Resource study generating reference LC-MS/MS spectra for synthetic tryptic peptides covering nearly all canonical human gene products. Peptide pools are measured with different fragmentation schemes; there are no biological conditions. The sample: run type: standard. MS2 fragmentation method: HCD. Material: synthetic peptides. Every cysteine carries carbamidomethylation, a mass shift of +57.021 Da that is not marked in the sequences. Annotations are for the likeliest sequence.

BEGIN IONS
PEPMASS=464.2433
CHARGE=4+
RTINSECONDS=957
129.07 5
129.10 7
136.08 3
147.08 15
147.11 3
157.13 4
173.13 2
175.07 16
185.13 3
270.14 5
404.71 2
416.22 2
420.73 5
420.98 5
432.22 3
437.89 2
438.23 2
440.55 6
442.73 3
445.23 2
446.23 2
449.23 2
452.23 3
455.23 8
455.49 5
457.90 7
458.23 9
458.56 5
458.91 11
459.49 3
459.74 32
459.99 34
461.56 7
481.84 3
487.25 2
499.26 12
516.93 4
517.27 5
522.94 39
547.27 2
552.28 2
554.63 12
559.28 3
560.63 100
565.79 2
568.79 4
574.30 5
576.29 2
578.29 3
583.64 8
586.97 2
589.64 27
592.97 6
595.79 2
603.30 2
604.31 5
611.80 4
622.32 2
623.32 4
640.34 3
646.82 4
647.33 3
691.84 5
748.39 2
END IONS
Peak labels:
* 147.11 = y1
* 404.71 = y7++
* 270.14 = y7+++
* 559.28 = y10++
* 623.32 = y11++
* 691.84 = y12++
* 461.56 = y12+++
* 748.39 = y13++
* 499.26 = y13+++
* 522.94 = y14+++
* 560.63 = y15+++
* 420.73 = y15++++
* 589.64 = y16+++
* 175.07 = b2
* 595.79 = b12++
* 440.55 = b13+++
* 129.10 = y1-H2O
* 647.33 = y5-NH3
* 147.08 = a2
* 459.74 = p-H2O++++
* 459.99 = p-NH3++++
* 157.13 = internal LA-CO
* 185.13 = internal LA
* 136.08 = imm. Y
* 420.98 = y15++++ isotope
First choice: SSLAIHQATHSGEKPYK
Posterior probability: 99%
Mass error: +0.5 ppm | Cleavages seen: 11 of 16 | Residues the ladder does not order: A8-H10, S11-G12, K14-Y16